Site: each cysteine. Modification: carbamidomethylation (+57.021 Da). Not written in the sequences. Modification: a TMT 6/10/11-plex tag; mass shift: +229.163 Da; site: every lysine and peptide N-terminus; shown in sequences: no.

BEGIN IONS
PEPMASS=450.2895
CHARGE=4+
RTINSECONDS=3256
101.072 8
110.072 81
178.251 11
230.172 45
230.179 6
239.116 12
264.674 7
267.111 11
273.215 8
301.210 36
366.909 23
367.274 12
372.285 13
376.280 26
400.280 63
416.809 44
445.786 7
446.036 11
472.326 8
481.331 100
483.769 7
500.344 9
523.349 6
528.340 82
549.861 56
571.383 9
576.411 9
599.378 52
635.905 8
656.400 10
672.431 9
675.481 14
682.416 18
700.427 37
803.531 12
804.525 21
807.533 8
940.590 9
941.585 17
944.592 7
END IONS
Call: AVQATHEVKK (99%)
Elemental formula: C72[13C]12H143N18[15N]3O21
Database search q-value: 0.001
Taxon: Desulfitobacterium hafniense
Precursor neutral mass: 1797.129 Da
Order not shown by the fragments: none
Peak identities:
y4++	481.331
b3+	528.340
imm. H	110.072
b2+	400.280
y5++	549.861
b4+	599.378
cleaved tag	230.172
y3++	416.809
b5+	700.427
b1+	301.210
y1+	376.280
y5+++	366.909
b5-H2O+	682.416
a2+	372.285
y2++	367.274
internal-TH	239.116
parent-NH3++++	446.036
internal-HE	267.111
a5+	672.431
a4+	571.383
a3+	500.344
a1+	273.215
y4-H2O++	472.326
imm. Q	101.072
y7++	635.905
parent-H2O++++	445.786
b7++	483.769

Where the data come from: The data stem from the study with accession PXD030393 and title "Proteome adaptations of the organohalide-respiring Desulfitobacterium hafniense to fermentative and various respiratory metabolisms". Sample from Desulfitobacterium hafniense DCB-2. The sample: strain: DCB-2; material: cells; extract: OFF-Gel peptide fraction; fraction: 11. The digestion used trypsin. Spectra from Orbitrap Fusion Lumos, fragmentation method HCD.